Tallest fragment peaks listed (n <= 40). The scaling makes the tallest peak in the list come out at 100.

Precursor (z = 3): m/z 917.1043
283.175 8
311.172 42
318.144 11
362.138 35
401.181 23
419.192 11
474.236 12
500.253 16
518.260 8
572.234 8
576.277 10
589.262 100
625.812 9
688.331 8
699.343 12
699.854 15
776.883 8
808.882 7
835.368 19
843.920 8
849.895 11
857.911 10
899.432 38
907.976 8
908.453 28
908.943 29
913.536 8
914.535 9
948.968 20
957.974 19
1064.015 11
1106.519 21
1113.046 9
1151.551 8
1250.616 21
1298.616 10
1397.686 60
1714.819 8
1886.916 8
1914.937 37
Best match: VPGGPNVRDDSGVFPGYTVPNVYDPM
Posterior probability: 0.90
Mods: none | Precursor mass error: +2.1 ppm | Explained intensity: 68% | Source protein: Propionyl-CoA carboxylase, alpha subunit (pccA, Q1DDA2) | Protein positions: 361-386 | Measured neutral mass: 2748.291 Da | Termini: one end was not made by the enzyme
Annotation: [(283.175, "a4"), (311.172, "b4"), (318.144, "int. PGY"), (362.138, "y3"), (419.192, "int. PGYT"), (474.236, "int. PNVY"), (518.260, "int. PGYTV"), (576.277, "b12(2+)"), (589.262, "int. PNVYD"), (625.812, "b13(2+)"), (699.343, "b14(2+)"), (835.368, "y7"), (857.911, "b17(2+)"), (899.432, "b18-H2O(2+)"), (948.968, "b19-H2O(2+)"), (957.974, "b19(2+)"), (1113.046, "b22(2+)"), (1151.551, "b12"), (1250.616, "b13"), (1397.686, "b14"), (1714.819, "b17"), (1914.937, "b19")]

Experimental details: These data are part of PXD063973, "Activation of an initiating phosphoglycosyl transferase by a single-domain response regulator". The sample was sourced from Myxococcus xanthus DK 1622. The sample: strain: DK1622 background; material: cells. enzyme=trypsin. Fragmentation by HCD; spectra measured on Orbitrap Exploris 480.